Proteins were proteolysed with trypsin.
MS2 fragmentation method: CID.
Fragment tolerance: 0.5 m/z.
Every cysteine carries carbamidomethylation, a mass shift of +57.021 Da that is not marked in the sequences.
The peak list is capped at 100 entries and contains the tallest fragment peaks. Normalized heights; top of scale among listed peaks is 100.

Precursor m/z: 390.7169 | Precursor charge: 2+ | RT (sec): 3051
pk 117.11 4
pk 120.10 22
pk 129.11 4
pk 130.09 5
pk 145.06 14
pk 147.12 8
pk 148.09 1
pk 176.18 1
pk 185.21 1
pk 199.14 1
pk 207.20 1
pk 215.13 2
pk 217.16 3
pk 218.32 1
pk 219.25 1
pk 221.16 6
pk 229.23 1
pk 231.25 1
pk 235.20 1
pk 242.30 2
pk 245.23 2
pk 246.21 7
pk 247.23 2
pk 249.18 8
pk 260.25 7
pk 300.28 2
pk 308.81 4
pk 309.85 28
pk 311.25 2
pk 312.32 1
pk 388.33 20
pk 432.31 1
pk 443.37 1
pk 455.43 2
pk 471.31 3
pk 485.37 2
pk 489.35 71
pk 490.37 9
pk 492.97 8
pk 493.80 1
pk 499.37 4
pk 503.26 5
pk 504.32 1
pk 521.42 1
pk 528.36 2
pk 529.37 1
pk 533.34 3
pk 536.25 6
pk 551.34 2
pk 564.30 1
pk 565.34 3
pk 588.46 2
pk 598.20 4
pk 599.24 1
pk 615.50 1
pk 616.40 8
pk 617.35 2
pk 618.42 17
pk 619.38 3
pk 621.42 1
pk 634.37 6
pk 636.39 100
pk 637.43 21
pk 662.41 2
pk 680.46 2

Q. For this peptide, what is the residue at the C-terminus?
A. That is lysine (K).

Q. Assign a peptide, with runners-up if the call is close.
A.
- GSFTGALK, 0.98

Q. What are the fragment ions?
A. y6 636.39; y5 489.35; y6-H2O++ 309.85; immonium F 120.10; y6 iso1 637.43; y4 388.33; y6-H2O 618.42; b2 145.06; y5 iso1 490.37; b7-H2O 616.40; y1 147.12; y2 260.25; b7 634.37; y1-NH3 130.09; b6-H2O 503.26; y1-H2O 129.11; a2 117.11; y5-H2O 471.31; y2-H2O 242.30; b7-H2O iso1 617.35; b6-H2O iso1 504.32

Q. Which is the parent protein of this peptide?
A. Nitrogen fixation protein NifA (AZI86_05865, A0A150WQ67, Bdellovibrio bacteriovorus), residues 276 to 283; the same sequence is also encoded elsewhere (other genes: 3).